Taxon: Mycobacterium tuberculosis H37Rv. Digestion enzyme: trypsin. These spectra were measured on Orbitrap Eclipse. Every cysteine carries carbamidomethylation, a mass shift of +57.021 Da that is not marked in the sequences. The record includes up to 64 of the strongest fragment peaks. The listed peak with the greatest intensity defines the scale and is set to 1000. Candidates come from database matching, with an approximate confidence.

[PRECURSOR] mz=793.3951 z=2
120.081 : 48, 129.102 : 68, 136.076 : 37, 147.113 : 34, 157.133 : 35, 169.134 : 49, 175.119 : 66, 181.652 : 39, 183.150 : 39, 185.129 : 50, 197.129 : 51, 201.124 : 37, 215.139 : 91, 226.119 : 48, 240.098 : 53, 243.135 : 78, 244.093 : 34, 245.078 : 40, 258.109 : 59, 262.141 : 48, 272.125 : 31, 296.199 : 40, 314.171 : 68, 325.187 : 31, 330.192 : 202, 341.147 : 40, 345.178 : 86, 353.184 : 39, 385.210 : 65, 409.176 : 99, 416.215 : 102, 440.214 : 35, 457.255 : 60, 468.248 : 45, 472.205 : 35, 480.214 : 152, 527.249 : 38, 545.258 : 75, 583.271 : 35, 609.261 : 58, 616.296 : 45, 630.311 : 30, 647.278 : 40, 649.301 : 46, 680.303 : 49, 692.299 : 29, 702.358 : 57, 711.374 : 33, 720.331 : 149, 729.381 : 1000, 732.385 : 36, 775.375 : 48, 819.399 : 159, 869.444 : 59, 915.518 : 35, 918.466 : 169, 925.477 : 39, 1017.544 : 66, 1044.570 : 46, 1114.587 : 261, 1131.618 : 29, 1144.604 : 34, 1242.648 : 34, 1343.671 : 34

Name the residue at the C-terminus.
Arginine, symbol R.

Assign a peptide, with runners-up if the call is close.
{"LEGGDPVVVANSEGSR": "99%"}

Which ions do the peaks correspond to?
- 175.12: y1
- 215.14: a2
- 243.14: b2
- 244.09: int(EGG)
- 296.20: int(PVV)
- 472.21: b5
- 720.33: y7
- 819.40: y8
- 918.47: y9
- 1017.54: y10
- 1114.59: y11
- 1343.67: y14

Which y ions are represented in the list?
y1, y7, y8, y9, y10, y11 and y14.

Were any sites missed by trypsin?
No missed cleavages.